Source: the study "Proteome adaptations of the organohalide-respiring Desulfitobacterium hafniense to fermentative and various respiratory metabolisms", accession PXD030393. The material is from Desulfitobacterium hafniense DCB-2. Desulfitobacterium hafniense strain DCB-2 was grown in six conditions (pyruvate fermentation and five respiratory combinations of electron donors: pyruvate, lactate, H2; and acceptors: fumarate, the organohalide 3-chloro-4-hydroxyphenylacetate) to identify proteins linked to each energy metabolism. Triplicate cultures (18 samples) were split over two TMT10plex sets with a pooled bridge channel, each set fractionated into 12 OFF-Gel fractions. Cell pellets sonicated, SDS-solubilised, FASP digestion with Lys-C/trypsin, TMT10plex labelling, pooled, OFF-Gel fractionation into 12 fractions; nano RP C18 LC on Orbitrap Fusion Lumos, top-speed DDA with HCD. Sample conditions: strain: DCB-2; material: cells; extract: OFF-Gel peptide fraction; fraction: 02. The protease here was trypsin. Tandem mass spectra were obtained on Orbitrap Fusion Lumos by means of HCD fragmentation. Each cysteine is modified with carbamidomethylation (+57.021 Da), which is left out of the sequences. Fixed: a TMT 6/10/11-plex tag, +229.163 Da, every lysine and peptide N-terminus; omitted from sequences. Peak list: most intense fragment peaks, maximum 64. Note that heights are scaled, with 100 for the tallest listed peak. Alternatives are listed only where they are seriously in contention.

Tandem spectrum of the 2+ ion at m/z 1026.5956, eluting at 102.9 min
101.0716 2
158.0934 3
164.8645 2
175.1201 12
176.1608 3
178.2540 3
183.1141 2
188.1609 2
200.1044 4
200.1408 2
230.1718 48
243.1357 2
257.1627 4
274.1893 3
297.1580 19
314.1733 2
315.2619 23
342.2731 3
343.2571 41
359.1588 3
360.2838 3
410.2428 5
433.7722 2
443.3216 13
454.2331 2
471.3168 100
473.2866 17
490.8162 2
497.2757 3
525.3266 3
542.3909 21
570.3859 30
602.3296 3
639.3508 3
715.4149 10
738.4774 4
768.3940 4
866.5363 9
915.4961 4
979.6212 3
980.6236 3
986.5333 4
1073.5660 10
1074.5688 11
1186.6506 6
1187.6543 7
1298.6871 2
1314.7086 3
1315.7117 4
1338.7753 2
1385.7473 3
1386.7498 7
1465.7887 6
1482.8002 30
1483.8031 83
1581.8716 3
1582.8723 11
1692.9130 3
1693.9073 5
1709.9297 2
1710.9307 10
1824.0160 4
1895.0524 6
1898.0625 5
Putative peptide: IQVPAQISAAELEAQVR, probability 0.99
Modified residues: only the fixed ones | Molecular formula: C87[13C]4H155N24[15N]O28 | Theoretical neutral mass: 2051.1578 Da | Precursor error: +9.2 ppm | Explained intensity: 74% | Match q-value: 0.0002 | Organism: Desulfitobacterium hafniense | Residues the ladder does not order: A10-E11, A14-Q15
Interpreted peaks: imm Q (101.0716) | y1-17 (158.0934) | y1 (175.1201) | internal-AQ (200.1044) | tag ion (230.1718) | internal-EL (243.1357) | y2-17 (257.1627) | y2 (274.1893) | internal-PAQ (297.1580) | internal-AEL (314.1733) | a1 (315.2619) | b1 (343.2571) | internal-SAAE (359.1588) | internal-PAQI (410.2428) | a2 (443.3216) | b2 (471.3168) | y4 (473.2866) | internal-PAQIS (497.2757) | a3 (542.3909) | b3 (570.3859) | y5 (602.3296) | y6 (715.4149) | b5 (738.4774) | b6 (866.5363) | y8 (915.4961) | b7 (979.6212) | b7 M+1 (980.6236) | y9 (986.5333) | y10 (1073.5660) | y10 M+1 (1074.5688) | y11 (1186.6506) | y11 M+1 (1187.6543) | y12 (1314.7086) | y12 M+1 (1315.7117) | y13 (1385.7473) | y14 (1482.8002) | y15 (1581.8716) | y16-17 (1692.9130) | y16-17 M+1 (1693.9073) | y16 (1709.9297)